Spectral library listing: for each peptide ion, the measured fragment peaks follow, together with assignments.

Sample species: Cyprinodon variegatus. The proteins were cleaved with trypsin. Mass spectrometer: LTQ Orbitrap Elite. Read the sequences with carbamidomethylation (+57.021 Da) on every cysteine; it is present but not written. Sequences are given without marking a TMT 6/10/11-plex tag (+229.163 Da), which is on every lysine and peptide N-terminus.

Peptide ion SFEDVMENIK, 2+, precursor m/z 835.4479
120.08  3 = imm F, 173.15  6, 175.16  2, 186.15  8, 188.16  6, 230.17  59 = tag ion, 251.25  82, 253.24  79,
255.25  100, 255.26  72, 257.25  33, 257.27  28, 261.27  22, 275.03  3, 289.21  7 = a1, 301.21  5,
317.20  13 = b1, 359.21  9, 376.28  17 = y1, 386.26  3, 392.15  4, 429.09  11, 436.27  5 = a2, 461.24  4,
464.27  4 = b2, 475.34  3, 494.28  5, 522.28  11, 565.32  6 = a3, 594.35  3, 603.40  4 = y3, 605.27  2,
621.34  10, 636.35  3, 708.34  48 = b4, 734.43  3, 763.39  4, 779.41  5 = a5, 800.90  2, 806.41  2,
807.41  12 = b5, 853.75  2, 863.48  3 = y5, 935.54  6, 938.44  8 = b6, 962.55  3 = y6, 963.14  3, 985.86  2,
994.76  2, 1039.49  3 = a7, 1067.49  5 = b7, 1086.26  3, 1125.93  3, 1161.23  3, 1181.52  11 = b8, 1215.41  3,
1216.82  3, 1343.02  3, 1353.68  3 = y9, 1421.78  3, 1428.47  3, 1513.74  5, 1608.45  4, 1669.88  8 = parent
Match probability: 99%

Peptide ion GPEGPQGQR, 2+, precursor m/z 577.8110
101.07  8 = imm Q, 110.07  5, 112.09  9 = imm R-NH3, 115.09  8, 116.07  4, 155.08  7, 158.09  8 = y1-NH3, 173.15  4,
175.12  33 = y1, 186.09  6, 186.15  7, 226.12  15, 227.10  7, 230.17  51 = tag ion, 251.25  100, 253.24  61,
253.25  67, 255.25  94, 255.26  45, 257.26  38, 259.20  11 = a1, 259.26  21, 259.27  24, 261.27  37,
269.12  6, 283.14  6 = GPQ internal, 284.12  7 = PEG internal, 287.19  26 = b1, 303.18  6 = y2, 326.15  8, 343.17  5 = y3-NH3, 360.20  6 = y3,
384.24  5 = b2, 411.20  6 = PQGQ internal, 429.09  21, 444.26  9, 445.76  22, 445.91  23, 468.22  4, 485.29  12 = a3,
509.23  5 = PEGPQ internal, 513.29  31 = b3, 552.30  6 = b4-H2O, 568.28  5 = y5-NH3, 570.31  75 = b4, 585.31  6 = y5, 608.28  7, 625.30  10 = y6-NH3,
642.33  44 = y6, 767.42  8 = a6, 771.37  7 = y7, 795.42  8 = b6, 851.40  4 = y8-NH3, 868.42  13 = y8, 908.42  6, 925.44  22,
979.66  4, 982.46  18, 996.49  17, 997.48  54, 999.49  82, 1039.32  4, 1142.56  5, 1154.61  87 = parent
Match probability: 99%

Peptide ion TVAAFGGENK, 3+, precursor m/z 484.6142
102.05  14, 110.07  2, 115.05  4 = GG internal, 120.08  100 = imm F, 141.07  3, 159.08  8 = GE-CO internal, 170.04  1, 173.15  3,
175.12  2, 177.10  2 = FG-CO internal, 181.06  2, 186.15  2, 187.07  6 = GE internal, 188.16  1, 191.12  2, 193.14  3,
199.07  1, 205.10  5 = FG internal, 216.14  4, 226.08  2 = EN-H2O internal, 227.07  1, 230.17  50 = tag ion, 244.09  4 = EN internal, 251.25  25,
253.24  29, 255.25  46, 255.26  21, 257.26  15, 257.27  11, 261.27  7, 262.12  3 = FGG internal, 287.19  2,
303.22  5 = a1, 313.24  7, 330.27  5, 331.22  21 = b1, 376.28  29 = y1, 386.26  4, 402.29  9 = a2, 412.27  3 = b2-H2O,
429.09  2, 429.30  2, 430.29  38 = b2, 444.59  1, 457.33  1, 473.30  9 = y2-NH3, 473.33  11 = a3, 490.32  39 = y2,
501.32  88 = b3, 538.32  4, 544.37  14 = a4, 572.36  86 = b4, 584.33  4, 601.35  4 = y3-H2O, 619.36  7 = y3, 659.36  1 = y4-NH3,
676.38  8 = y4, 691.43  5 = a5, 715.39  2 = y5-H2O, 716.38  2 = y5-NH3, 719.43  7 = b5, 733.40  16 = y5, 776.45  6 = b6, 833.47  4 = b7
Match probability: 99%

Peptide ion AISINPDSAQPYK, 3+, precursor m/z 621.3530
101.07  6 = imm Q, 110.07  20, 120.08  3, 136.08  4 = imm Y, 159.08  4 = SA internal, 173.15  3, 175.12  3, 185.09  9 = PD-CO internal,
186.15  3, 195.08  4, 212.10  3 = NP internal, 213.09  24 = PD internal, 230.17  46 = tag ion, 233.13  5, 251.25  42, 253.24  40,
255.25  54, 255.26  32, 257.26  20, 257.27  19, 261.27  20, 273.21  5 = a1, 282.11  23 = PDS-H2O internal, 300.12  13 = PDS internal,
301.21  25 = b1, 318.70  6 = y3 2+, 325.15  5, 343.25  6, 353.15  3, 373.72  4, 376.28  43 = y1, 386.30  8 = a2,
388.18  3, 393.24  3, 414.29  25 = b2, 429.09  8, 457.34  3, 473.33  6 = a3, 483.31  14 = b3-H2O, 490.32  3,
501.32  78 = b3, 539.34  41 = y2, 557.39  4, 586.41  13 = a4, 596.40  9 = b4-H2O, 604.37  4, 614.41  45 = b4, 631.44  4,
636.39  100 = y3, 683.43  4, 700.46  12 = a5, 728.45  78 = b5, 732.42  4, 733.43  7, 747.42  15 = y4-NH3, 764.44  3,
803.46  12, 912.52  5, 940.53  6 = b7, 1226.65  7 = b10, 1384.47  3, 1588.31  2, 1754.31  2, 1860.69  5
Match probability: 99%